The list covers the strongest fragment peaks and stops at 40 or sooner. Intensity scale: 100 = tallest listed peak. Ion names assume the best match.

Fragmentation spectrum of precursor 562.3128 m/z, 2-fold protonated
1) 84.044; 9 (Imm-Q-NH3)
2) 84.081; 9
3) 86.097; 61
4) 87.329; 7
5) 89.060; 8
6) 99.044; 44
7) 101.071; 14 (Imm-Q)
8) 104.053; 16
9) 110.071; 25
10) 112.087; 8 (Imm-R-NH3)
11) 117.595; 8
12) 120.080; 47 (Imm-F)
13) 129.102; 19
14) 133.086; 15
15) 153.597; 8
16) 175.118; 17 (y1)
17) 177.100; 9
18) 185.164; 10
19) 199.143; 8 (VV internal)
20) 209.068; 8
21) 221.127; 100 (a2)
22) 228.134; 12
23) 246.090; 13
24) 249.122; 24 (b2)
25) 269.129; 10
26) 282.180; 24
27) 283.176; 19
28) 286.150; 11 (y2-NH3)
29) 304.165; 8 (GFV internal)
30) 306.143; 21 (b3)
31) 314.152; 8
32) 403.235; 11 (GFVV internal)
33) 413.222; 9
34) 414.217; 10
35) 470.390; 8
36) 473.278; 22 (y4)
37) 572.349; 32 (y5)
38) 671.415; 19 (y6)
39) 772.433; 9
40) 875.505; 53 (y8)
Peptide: TFGFVVVAQR
ID confidence: 99%
Not ruled out: nothing close
PTMs: none
Elemental formula: C53H82N14O13
Theoretical neutral mass: 1122.6186 Da
Error: -6.7 ppm
Source protein: YcfA family protein (NITMOv2_4788, A0A0K2GJP0)
Protein positions: 18-27
Protein's organism: Nitrospira moscoviensis
Stretches of unproven order: T1-F2, V7-Q9

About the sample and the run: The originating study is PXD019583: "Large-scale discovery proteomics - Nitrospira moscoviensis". Sample organism: Nitrospira moscoviensis. Sample conditions: run type: fraction series; strain: M-1; genome: NZ_CP011801.1; material: cells; medium: NOB mineral salts medium with nitrite; setting: membrane bioreactor, steady state; extract: soluble protein fraction, high pH reversed-phase fractionated; fraction: high pH fraction 7. The sample was digested using trypsin. Acquisition was done on Q Exactive.